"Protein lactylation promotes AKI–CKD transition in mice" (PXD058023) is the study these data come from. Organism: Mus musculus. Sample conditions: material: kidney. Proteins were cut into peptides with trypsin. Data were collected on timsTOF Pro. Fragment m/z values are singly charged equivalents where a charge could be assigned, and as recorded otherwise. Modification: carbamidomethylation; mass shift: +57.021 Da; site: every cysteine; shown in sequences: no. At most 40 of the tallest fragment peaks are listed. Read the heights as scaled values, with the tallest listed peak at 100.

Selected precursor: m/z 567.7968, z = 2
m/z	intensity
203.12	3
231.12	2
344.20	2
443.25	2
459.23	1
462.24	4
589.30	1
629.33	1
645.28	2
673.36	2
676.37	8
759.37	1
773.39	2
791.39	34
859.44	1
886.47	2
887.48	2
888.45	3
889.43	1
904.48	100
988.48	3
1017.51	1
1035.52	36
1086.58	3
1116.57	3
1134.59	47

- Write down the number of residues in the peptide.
  8 residues in total.

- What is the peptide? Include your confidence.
  VMLDK(hib)WEK
Certainty: fairly confident
Could also be: none close

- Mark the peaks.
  {"a2": 203.12, "b2": 231.12, "b3": 344.20, "int(LDK(hib))": 443.25, "b4": 459.23, "y3": 462.24, "int(LDK(hib)W)": 629.33, "int(DK(hib)WE)": 645.28, "b5": 673.36, "y4": 676.37, "y5-H2O": 773.39, "y5": 791.39, "b6": 859.44, "y6-H2O": 886.47, "y6-H2O iso1": 887.48, "y6": 904.48, "b7": 988.48, "y7-H2O": 1017.51, "y7": 1035.52, "precursor": 1134.59}

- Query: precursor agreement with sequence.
  theoretical_mz=567.7968; error=0.0 ppm.